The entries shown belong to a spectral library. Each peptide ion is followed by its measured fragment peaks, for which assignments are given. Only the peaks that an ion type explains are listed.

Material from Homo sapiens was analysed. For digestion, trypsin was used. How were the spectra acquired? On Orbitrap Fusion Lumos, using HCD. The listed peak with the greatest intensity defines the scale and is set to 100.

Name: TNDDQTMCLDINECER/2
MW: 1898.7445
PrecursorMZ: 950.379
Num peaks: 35
175.12 15 y1
188.10 5 a2
216.10 19 b2
230.08 9 int(ND)
244.09 8 int(DQ)
313.11 5 b3-H2O
314.10 11 b3-NH3
331.12 13 b3
359.12 6 int(DDQ)
407.17 15 y3
428.14 5 b4-H2O
429.12 11 b4-NH3
446.15 17 b4
460.17 4 int(DDQT)
536.21 7 y4
556.20 8 b5-H2O
557.18 6 b5-NH3
574.21 8 b5
633.23 6 y5-NH3
650.26 29 y5
657.25 6 b6-H2O
675.26 5 b6
763.34 55 y6
878.37 46 y7
991.45 39 y8
1094.46 100 y9
1225.50 89 y10
1308.53 5 y11-H2O
1326.55 83 y11
1436.58 4 y12-H2O
1437.58 15 y12-NH3
1454.60 22 y12
1569.63 18 y13
1667.63 4 y14-NH3
1684.65 17 y14
Conf.: 99%